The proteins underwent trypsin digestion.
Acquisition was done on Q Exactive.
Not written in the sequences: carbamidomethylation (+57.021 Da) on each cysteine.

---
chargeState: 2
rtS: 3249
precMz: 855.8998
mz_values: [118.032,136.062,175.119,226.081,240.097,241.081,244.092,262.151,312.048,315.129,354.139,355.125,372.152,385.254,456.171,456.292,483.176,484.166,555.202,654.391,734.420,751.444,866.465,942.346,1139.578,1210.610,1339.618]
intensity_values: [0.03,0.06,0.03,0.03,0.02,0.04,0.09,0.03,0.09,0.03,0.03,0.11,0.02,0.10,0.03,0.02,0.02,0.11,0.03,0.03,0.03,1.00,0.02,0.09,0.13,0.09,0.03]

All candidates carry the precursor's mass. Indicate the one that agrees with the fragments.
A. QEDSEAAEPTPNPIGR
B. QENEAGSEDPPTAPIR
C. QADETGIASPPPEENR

B - QENEAGSEDPPTAPIR.

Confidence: 99%
Marked peaks:
ion	m/z
y1	175.119
int(EN-H2O)	226.081
b2-H2O	240.097
b2-NH3	241.081
int(EN)	244.092
int(NEA)	315.129
b3-H2O	354.139
b3-NH3	355.125
b3	372.152
y3	385.254
y4	456.292
b4-NH3	484.166
b5-NH3	555.202
y6	654.391
y7-NH3	734.420
y7	751.444
y8	866.465
b9-H2O	942.346
y12	1210.610